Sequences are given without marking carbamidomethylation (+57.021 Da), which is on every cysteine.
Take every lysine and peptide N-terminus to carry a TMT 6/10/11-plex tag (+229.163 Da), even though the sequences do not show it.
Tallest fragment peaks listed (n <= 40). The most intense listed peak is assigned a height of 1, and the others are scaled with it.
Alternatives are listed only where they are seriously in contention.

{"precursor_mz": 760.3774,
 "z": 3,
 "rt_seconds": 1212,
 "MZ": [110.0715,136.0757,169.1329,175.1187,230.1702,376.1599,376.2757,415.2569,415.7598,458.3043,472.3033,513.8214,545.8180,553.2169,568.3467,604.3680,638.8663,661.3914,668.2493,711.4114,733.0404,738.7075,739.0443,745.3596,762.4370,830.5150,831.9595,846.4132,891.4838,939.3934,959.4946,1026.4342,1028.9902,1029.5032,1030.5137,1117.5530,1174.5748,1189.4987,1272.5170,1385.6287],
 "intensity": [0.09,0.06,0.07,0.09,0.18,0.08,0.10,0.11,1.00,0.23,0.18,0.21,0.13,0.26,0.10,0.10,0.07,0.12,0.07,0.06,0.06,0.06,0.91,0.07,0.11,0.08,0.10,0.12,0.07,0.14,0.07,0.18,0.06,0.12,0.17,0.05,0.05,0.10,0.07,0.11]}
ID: KGADIM[+15.9949]YSGTIDCW[+31.9898]R (good)
Precursor error: -1.1 ppm
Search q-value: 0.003
Neutral mass: 2278.110 Da
Order not fixed by the main ion series: K1-D4, G9-I11, C13-W14
Annotation: 136.0757: Imm-Y, 175.1187: y1, 230.1702: cleaved tag, 376.1599: y2-NH3, 415.7598: b4++, 472.3033: b5++, 545.8180: b6++, 553.2169: y3, 668.2493: y4, 739.0443: precursor-CH4SO+++, 830.5150: b4, 939.3934: y7, 1026.4342: y8, 1189.4987: y9

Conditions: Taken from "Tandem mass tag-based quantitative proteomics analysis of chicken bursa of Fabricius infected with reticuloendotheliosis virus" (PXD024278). Taxonomy: Gallus gallus. Cleavage enzyme: trypsin. Run on Q Exactive Plus, fragmented with HCD.